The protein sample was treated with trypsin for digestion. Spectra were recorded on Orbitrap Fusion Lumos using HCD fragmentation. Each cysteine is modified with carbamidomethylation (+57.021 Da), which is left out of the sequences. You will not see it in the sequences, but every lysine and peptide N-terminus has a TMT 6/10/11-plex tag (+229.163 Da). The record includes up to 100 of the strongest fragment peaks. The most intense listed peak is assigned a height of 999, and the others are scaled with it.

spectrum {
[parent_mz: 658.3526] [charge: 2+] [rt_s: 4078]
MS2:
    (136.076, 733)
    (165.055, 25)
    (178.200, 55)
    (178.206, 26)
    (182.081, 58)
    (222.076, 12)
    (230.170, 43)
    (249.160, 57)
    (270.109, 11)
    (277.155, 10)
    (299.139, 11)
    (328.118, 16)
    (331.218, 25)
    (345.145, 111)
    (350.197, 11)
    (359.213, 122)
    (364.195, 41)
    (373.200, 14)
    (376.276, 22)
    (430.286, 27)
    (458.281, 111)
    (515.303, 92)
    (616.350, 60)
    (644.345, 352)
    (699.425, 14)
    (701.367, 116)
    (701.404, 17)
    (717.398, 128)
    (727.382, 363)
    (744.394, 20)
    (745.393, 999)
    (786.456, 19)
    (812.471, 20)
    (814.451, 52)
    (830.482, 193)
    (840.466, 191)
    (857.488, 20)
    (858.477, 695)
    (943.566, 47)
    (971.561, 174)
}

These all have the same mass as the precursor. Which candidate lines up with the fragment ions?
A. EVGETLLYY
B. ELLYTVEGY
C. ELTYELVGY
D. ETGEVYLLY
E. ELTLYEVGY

Answer: A

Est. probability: 99%
Annotation: 182.081 = y1 +Y, 345.145 = y2 +Y, 359.213 = b1 +E, 458.281 = b2 +V, 515.303 = b3 +G, 644.345 = b4 +E, 745.393 = b5 +T, 858.477 = b6 +L, 971.561 = b7 +L, 727.382 = b5-H2O, 840.466 = b6-H2O, 331.218 = a1, 430.286 = a2, 616.350 = a4, 717.398 = a5, 830.482 = a6, 943.566 = a7, 249.160 = internal LY-CO, 277.155 = internal LY, 136.076 = immonium Y, 230.170 = whole tag